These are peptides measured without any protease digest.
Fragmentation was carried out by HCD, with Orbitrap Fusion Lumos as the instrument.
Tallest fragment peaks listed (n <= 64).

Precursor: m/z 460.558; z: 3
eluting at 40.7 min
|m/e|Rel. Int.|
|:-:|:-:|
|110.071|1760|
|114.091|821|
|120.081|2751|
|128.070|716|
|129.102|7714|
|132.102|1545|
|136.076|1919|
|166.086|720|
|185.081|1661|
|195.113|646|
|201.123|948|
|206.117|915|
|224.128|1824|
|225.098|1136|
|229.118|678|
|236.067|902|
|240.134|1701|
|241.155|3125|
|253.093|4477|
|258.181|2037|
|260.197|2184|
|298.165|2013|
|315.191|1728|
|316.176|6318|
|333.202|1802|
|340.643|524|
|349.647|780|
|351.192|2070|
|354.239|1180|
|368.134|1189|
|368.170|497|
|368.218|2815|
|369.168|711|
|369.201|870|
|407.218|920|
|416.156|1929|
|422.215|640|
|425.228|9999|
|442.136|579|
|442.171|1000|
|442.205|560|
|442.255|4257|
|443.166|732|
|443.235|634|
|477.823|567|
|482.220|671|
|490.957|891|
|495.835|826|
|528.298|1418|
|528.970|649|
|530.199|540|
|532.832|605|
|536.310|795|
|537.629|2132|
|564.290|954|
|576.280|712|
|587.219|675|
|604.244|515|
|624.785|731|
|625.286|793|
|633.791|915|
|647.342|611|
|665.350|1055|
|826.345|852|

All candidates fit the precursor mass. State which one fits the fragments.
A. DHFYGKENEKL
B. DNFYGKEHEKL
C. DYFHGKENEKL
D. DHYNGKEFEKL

Choice D (DHYNGKEFEKL).

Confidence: 99%
Identified fragments:
* 110.071 = imm(H)
* 114.091 = y1-H2O
* 120.081 = imm(F)
* 132.102 = y1
* 136.076 = imm(Y)
* 225.098 = a2
* 253.093 = b2
* 260.197 = y2
* 349.647 = b6-NH3++
* 416.156 = b3
* 422.215 = y10+++
* 530.199 = b4
* 536.310 = y4
* 564.290 = y9++
* 587.219 = b5
* 624.785 = b10++
* 625.286 = b10++ iso1
* 647.342 = y5-H2O
* 665.350 = y5
* 826.345 = b7-H2O